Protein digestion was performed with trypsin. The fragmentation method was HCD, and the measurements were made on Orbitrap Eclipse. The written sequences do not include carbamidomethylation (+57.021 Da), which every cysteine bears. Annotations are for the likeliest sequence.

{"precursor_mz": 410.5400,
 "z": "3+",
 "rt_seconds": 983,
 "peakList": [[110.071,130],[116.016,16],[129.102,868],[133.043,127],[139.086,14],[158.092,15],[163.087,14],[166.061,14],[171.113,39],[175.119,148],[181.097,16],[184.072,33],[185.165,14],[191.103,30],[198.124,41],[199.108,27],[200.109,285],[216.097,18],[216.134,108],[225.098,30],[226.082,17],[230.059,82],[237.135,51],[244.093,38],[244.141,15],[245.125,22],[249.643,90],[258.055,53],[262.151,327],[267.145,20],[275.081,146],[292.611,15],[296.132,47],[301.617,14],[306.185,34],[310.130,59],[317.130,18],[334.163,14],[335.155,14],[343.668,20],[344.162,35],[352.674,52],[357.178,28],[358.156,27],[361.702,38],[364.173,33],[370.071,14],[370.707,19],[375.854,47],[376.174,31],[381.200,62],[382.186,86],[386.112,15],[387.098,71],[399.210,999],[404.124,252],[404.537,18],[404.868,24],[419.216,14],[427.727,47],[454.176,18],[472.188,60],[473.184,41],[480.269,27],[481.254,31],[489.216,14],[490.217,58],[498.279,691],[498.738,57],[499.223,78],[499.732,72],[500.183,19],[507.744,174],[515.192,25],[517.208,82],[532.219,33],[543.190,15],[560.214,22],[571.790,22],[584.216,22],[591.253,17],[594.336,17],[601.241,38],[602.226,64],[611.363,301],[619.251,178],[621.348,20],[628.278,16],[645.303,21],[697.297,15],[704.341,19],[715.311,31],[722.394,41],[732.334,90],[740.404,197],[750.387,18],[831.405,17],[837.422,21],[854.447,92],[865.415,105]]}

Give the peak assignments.
- y1 +R, 175.119
- y2 +S, 262.151
- y3 +H, 399.210
- y3^2+, 200.109
- y4 +V, 498.279
- y4^2+, 249.643
- y5 +L, 611.363
- y5^2+, 306.185
- y6 +E, 740.404
- y6^2+, 370.707
- y7 +N, 854.447
- y7^2+, 427.727
- y8^2+ +C, 507.744
- y9^2+ +K, 571.790
- b2 +SK, 216.134
- b5 +CNE, 619.251
- b5^2+, 310.130
- b6 +L, 732.334
- b7 +V, 831.405
- y1-NH3, 158.092
- y2-H2O, 244.141
- y2-NH3, 245.125
- y3-H2O, 381.200
- y3-NH3, 382.186
- y3-H2O^2+, 191.103
- y4-H2O, 480.269
- y4-NH3, 481.254
- y5-NH3, 594.336
- y6-H2O, 722.394
- y6-H2O^2+, 361.702
- y7-NH3, 837.422
- y7-NH3^2+, 419.216
- y8-H2O^2+, 498.738
- b2-H2O, 198.124
- b2-NH3, 199.108
- b3-H2O, 358.156
- b4-NH3, 473.184
- b5-H2O, 601.241
- b5-NH3, 602.226
- b5-NH3^2+, 301.617
- b6-NH3, 715.311
- a5, 591.253
- a6, 704.341
- parent-H2O^3+, 404.537
- parent-NH3^3+, 404.868
- internal-NE-CO, 216.097
- internal-HS, 225.098
- internal-NE-H2O, 226.082
- internal-VH, 237.135
- internal-NE, 244.093
- internal-CN, 275.081
- internal-NEL, 357.178
- internal-CNE-H2O, 386.112
- internal-CNE, 404.124
- internal-CNEL, 517.208
- internal-KCNE, 532.219
- imm(H), 110.071
- imm(C(cam)), 133.043

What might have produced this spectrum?
SKCNELVHSR, firm, 99%

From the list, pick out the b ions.
b2, b5, b6 and b7.